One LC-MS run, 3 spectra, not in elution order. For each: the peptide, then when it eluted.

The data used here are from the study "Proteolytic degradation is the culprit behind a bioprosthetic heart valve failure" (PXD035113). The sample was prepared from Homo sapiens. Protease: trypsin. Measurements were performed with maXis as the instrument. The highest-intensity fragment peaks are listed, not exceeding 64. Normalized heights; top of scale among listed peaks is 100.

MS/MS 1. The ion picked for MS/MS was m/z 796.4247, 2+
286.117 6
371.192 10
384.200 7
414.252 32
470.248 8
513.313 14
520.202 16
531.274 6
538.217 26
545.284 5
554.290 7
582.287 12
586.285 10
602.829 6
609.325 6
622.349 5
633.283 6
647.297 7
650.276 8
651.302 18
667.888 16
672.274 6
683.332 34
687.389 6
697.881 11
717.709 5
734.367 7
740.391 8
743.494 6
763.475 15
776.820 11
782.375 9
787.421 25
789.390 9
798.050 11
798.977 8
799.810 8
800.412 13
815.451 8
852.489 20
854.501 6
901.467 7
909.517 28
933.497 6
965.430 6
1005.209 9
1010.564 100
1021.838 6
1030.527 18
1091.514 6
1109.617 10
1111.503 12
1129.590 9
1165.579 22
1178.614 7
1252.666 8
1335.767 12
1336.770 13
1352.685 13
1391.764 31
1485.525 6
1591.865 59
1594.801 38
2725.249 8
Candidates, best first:
#1 AEGPQVTGPIEVPAAR	99%
Explained peaks:
mz,ion
414.252,y4+
513.313,y5+
554.290,a6+
582.287,b6+
667.888,y13++
683.332,b7+
687.389,y14-H2O++
787.421,precursor-H2O++
852.489,y8+
909.517,y9+
1010.564,y10+
1109.617,y11+
1178.614,b12+
1391.764,y14+
Recorded at 22.7 min

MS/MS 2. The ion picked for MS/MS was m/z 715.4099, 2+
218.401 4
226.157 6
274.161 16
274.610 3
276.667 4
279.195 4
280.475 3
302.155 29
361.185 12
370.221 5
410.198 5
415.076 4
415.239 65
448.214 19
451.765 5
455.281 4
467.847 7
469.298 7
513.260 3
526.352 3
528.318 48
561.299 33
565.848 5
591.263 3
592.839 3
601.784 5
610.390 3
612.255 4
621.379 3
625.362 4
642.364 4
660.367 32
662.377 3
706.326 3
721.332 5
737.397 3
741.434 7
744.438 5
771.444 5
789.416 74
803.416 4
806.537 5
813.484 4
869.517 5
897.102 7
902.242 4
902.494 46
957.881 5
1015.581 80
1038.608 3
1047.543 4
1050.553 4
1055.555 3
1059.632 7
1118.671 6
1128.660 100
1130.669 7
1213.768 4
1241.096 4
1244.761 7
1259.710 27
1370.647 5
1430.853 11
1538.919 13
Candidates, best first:
#1 [Carbamidomethyl]-LMLLLEVISGER	85%
#2 none of these	15%
Explained peaks:
mz,ion
274.161,a2+
302.155,b2+
361.185,y3+
415.239,b3+
448.214,y4+
528.318,b4+
561.299,y5+
642.364,y6-H2O+
660.367,y6+
789.416,y7+
869.517,b7+
902.494,y8+
1015.581,y9+
1128.660,y10+
1259.710,y11+
Recorded at 46.9 min

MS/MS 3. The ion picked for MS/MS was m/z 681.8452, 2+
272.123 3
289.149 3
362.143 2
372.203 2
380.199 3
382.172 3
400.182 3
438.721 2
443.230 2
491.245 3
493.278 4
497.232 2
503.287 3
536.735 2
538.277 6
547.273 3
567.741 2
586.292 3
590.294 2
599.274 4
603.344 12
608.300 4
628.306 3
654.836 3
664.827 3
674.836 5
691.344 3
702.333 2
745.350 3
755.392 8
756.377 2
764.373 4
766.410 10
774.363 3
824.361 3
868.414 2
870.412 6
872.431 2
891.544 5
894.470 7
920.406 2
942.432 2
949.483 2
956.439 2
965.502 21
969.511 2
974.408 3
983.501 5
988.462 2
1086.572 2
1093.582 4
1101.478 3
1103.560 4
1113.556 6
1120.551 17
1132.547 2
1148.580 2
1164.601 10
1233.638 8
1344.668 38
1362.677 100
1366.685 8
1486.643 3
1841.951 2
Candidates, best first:
#1 ELHLDHN[Deamidated]QISR	90%
#2 ELHLDHNQ[Deamidated]ISR	5%
Explained peaks, assuming the first:
mz,ion
380.199,b3+
493.278,b4+
503.287,y4+
590.294,b5-H2O+
608.300,b5+
745.350,b6+
755.392,y6+
870.412,y7+
983.501,y8+
988.462,b8+
1120.551,y9+
1233.638,y10+
1362.677,precursor+
Recorded at 11.8 min